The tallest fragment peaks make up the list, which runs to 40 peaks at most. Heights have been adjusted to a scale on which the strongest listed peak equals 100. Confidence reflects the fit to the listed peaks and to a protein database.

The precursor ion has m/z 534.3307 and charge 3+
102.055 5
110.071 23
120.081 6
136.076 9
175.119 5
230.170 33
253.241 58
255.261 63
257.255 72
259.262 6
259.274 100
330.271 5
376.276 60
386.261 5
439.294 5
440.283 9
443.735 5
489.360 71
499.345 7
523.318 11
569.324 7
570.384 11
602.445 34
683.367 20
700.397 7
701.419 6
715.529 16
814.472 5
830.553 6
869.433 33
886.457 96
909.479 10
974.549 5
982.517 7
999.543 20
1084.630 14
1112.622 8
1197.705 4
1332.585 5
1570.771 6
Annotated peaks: 376.276 y1 +K(tmt), 489.360 y2 +L, 602.445 y3 +L, 715.529 y4 +L, 830.553 y5 +D, 700.397 b4, 886.457 b6 +AD, 443.735 b6^2, 999.543 b7 +L, 1112.622 b8 +L, 1197.705 y9-18, 439.294 b2-18, 440.283 b2-17, 569.324 b3-17, 683.367 b4-17, 869.433 b6-17, 982.517 b7-17, 1084.630 a8, 102.055 immonium E, 230.170 intact tag
Likeliest peptide: (tmt)-RAENADLLLK(tmt) - 99%
Modified residues: a TMT 6/10/11-plex tag on the N-terminus and a TMT 6/10/11-plex tag on K10 | Precursor mass error: -0.7 ppm | Intensity explained: 52% | Bonds covered: 6 of 9 | From protein: Poly [ADP-ribose] polymerase (MGAL_10B032600, A0A8B6CYA7) | Residues: 132-141 | Protein's organism: Mytilus galloprovincialis

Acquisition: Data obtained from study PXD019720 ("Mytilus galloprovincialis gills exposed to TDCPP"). The sample was taken from Mytilus galloprovincialis. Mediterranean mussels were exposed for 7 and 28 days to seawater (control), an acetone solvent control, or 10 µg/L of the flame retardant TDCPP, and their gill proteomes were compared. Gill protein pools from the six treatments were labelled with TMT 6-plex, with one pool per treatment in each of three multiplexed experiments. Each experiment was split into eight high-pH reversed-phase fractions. Sample details: run type: fraction series; material: gills; mixed conditions: control, solvent control (acetone) and TDCPP 10 µg/L at 7 and 28 days; extract: high pH reversed-phase peptide fraction; fraction: fraction 5. Enzyme used for proteolysis: trypsin. Recorded on LTQ Orbitrap Elite.